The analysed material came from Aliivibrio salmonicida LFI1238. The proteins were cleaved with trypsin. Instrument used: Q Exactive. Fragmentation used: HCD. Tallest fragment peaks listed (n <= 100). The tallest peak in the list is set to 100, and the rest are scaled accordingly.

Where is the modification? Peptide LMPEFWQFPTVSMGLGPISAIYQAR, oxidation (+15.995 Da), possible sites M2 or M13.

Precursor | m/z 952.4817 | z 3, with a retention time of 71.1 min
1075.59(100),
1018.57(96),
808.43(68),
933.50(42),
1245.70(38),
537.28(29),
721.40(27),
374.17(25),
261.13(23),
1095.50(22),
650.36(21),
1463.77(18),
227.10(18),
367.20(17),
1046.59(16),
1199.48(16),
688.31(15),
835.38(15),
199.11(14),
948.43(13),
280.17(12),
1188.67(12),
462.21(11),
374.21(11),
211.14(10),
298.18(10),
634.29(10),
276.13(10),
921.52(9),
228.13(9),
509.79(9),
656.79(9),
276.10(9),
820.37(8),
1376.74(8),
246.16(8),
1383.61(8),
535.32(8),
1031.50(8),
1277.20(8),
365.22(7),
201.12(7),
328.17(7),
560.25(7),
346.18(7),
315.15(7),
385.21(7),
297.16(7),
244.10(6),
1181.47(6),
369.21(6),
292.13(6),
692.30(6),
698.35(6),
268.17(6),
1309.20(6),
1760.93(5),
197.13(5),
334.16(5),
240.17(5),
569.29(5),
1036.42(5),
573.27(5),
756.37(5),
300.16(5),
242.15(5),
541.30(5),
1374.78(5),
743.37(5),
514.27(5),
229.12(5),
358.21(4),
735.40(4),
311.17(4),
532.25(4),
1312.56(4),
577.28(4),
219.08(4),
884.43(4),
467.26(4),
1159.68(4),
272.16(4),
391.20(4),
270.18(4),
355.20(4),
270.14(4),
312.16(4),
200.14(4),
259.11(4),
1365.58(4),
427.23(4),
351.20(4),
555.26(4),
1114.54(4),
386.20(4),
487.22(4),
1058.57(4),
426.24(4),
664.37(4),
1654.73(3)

A fit to b2+ at 261.13, b8+ at 1095.50 and y14+ at 1463.77 is obtained with M2 and not with M13. LM(+15.99)PEFWQFPTVSMGLGPISAIYQAR, with M2 as the site.

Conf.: very strong
Ions assigned: {"b2-CH4SO+": 197.13, "int PT": 199.11, "int TV": 201.12, "int PI": 211.14, "int SM": 219.08, "int PE": 227.10, "int GLG": 228.13, "y2+": 246.16, "b2+": 261.13, "int LGP": 268.17, "int ISA": 272.16, "int SMG": 276.10, "int QF": 276.13, "int PTV-H2O": 280.17, "int YQ": 292.13, "int PTV": 298.18, "int WQ": 315.15, "int FPT-H2O": 328.17, "int FW": 334.16, "int FPT": 346.18, "int GPIS": 355.20, "int PISA": 369.21, "int PEF": 374.17, "y3+": 374.21, "int PTVS": 385.21, "int FWQ": 462.21, "b4+": 487.22, "y9++": 509.79, "y4+": 537.28, "int PEFW": 560.25, "int PTVSMG": 573.27, "b5+": 634.29, "y5+": 650.36, "int PEFWQ": 688.31, "y6+": 721.40, "b6-CH4SO+": 756.37, "y7+": 808.43, "b6+": 820.37, "int PEFWQF": 835.38, "b7-CH4SO+": 884.43, "y8+": 921.52, "b7+": 948.43, "y9+": 1018.57, "b8-CH4SO+": 1031.50, "y10-NH3+": 1058.57, "y10+": 1075.59, "b8+": 1095.50, "y11+": 1188.67, "y12+": 1245.70, "y13+": 1376.74, "y14+": 1463.77, "y17+": 1760.93}
Probable second peptide in the scan: AGSGIGFTDDDYIAVGASILPTAEGIFAK, charge 3, m/z 952.81; its peaks: y3+ 365.22, b5+ 386.20, y5+ 535.32, y6+ 664.37, y7+ 735.40, y9+ 933.50, b11+ 1036.42, y10+ 1046.59, y11+ 1159.68, b12+ 1199.48, b14+ 1383.61